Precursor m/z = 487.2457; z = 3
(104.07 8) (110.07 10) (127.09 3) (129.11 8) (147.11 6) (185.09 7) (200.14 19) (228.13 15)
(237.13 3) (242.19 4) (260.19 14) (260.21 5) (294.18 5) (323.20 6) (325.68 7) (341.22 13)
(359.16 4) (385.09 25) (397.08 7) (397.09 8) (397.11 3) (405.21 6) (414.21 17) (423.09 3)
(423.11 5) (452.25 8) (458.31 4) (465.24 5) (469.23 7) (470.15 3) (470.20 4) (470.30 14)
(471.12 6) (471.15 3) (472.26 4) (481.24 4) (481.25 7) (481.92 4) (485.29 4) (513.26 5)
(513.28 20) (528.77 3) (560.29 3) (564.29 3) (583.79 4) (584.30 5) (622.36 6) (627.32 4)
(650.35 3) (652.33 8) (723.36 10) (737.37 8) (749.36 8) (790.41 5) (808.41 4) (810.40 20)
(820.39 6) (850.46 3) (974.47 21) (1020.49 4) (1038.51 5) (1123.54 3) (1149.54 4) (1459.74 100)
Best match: (+57.02)-RAEVHSATEQFK
Probability: 65%
Alternatives: RAE(+57.02)VHSATEQFK - 10%; none of these - 25%
Localization is not certain.
Labelled peaks for the leading candidate: 110.07 is H immonium, 147.11 is y1, 294.18 is y2, 325.68 is b5 2+, 405.21 is y3-NH3, 414.21 is b3, 465.24 is y8-H2O 2+, 481.25 is p-H2O 3+, 485.29 is a4, 513.28 is b4, 583.79 is b10 2+, 650.35 is b5, 652.33 is y5, 723.36 is y6, 737.37 is b6, 790.41 is b7-H2O, 808.41 is b7, 810.40 is y7, 1020.49 is b9-H2O, 1038.51 is b9, 1149.54 is b10-NH3

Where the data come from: Sample details: organism: Helicobacter pylori. For digestion, trypsin was used.